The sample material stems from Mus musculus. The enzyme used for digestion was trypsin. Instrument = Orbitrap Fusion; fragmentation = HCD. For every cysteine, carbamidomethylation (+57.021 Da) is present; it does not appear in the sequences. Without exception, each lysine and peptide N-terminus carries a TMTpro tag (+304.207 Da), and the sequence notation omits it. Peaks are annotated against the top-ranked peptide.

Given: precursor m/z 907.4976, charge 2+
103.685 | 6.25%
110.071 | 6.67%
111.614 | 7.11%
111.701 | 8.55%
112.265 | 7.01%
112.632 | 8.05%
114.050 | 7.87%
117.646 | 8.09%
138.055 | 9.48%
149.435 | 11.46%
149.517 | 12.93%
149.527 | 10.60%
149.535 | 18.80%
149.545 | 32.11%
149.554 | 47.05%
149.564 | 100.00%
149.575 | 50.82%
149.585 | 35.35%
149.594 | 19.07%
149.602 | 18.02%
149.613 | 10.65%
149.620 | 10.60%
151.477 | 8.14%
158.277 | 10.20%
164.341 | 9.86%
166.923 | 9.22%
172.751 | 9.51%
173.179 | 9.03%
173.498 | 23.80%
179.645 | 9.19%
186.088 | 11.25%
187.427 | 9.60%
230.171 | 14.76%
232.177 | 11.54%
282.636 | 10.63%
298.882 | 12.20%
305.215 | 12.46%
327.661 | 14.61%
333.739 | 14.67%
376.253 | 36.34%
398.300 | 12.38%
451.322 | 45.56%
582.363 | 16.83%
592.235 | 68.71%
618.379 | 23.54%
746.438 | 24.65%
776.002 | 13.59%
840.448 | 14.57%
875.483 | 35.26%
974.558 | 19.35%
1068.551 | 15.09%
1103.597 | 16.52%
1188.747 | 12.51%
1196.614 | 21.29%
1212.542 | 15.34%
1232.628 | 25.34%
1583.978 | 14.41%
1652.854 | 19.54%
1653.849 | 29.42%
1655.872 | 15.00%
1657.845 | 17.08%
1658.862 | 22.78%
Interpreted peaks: 305.215 [tag ion]; 376.253 [b1]; 451.322 [y1]; 582.363 [y2]; 618.379 [b3]; 746.438 [b4]; 840.448 [y4]; 875.483 [b5]; 974.558 [b6]; 1068.551 [y6]; 1103.597 [b7]; 1196.614 [y7]; 1232.628 [b8]
Likeliest peptide: ALEQQ[+0.9840]VEEMK
P(correct): 99%
Could also be: none found
Modified residues: deamidation on Q5
Chemical formula: C66[13C]14H134N14[15N]4O26S
Share of listed intensity explained: 26%
Bonds covered: 8 of 9
Protein match: Myosin-9 (Myh9, Q8VDD5)
Protein positions: 1529-1538
Protein's organism: Mus musculus
Order taken from the database: L2-E3